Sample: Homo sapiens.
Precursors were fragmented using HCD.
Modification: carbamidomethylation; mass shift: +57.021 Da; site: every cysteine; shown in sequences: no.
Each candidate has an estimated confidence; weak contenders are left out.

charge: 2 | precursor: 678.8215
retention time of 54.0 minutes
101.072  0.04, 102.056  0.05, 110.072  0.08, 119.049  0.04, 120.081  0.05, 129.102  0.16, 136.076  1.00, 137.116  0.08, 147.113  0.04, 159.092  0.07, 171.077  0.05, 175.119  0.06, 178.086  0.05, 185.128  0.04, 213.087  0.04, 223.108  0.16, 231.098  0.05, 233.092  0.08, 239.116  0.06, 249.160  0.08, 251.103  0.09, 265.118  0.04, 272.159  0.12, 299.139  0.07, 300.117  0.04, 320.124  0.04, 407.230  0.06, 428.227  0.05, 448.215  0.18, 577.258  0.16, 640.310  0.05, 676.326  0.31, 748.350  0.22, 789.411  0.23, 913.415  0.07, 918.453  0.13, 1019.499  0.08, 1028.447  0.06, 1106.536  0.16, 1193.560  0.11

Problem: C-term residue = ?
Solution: The residue is aspartate (D).

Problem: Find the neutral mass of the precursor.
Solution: Using (m/z − 1.00728) × 2, the mass is 1355.628 Da.

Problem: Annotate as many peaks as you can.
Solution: 448.215 y(4); 577.258 y(5) +E; 676.326 y(6) +V; 789.411 y(7) +I; 918.453 y(8) +E; 1019.499 y(9) +T; 1106.536 y(10) +S; 1193.560 y(11) +S; 251.103 b(2) +YS; 233.092 b(2)-18; 320.124 b(3)-18; 223.108 a(2); 213.087 internal TE-18; 231.098 internal TE; 102.056 immonium E; 136.076 immonium Y

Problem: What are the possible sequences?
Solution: {"YSSTEIVEGTRD": "99%"}